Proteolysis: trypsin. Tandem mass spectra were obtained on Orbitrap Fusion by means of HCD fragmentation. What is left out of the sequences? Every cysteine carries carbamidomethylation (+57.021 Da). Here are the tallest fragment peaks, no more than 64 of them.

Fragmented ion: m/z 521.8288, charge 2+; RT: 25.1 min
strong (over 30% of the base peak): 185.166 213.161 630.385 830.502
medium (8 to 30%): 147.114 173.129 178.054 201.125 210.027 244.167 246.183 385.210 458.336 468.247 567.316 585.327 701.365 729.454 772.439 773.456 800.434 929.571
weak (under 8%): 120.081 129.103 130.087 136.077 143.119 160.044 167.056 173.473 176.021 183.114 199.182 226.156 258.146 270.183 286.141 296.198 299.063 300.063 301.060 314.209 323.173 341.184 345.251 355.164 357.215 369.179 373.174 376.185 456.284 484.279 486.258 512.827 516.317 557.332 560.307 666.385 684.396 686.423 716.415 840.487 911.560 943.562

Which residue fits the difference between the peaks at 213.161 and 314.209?
The gap amounts to 101.048; the matching residue is threonine (T) at residue mass 101.048.

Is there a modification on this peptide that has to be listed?
No reportable modification.

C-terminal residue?
K, that is, lysine.

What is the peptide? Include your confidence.
IVTVGDLVVK
Estimated probability: 0.99
Next best: none in contention

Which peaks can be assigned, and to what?
129.103 is y1-H2O+, 130.087 is y1-NH3+, 147.114 is y1+, 173.129 is internal VT-CO, 183.114 is internal VT-H2O, 185.166 is a2+, 201.125 is internal VT, 213.161 is b2+, 246.183 is y2+, 258.146 is internal TVG, 286.141 is internal GDL, 296.198 is b3-H2O+, 314.209 is b3+, 345.251 is y3+, 357.215 is internal VTVG, 373.174 is internal TVGD, 385.210 is internal VGDL, 456.284 is y9-H2O++, 458.336 is y4+, 512.827 is parent-H2O++, 557.332 is a6+, 567.316 is b6-H2O+, 585.327 is b6+, 630.385 is y6+, 729.454 is y7+, 830.502 is y8+, 911.560 is y9-H2O+, 929.571 is y9+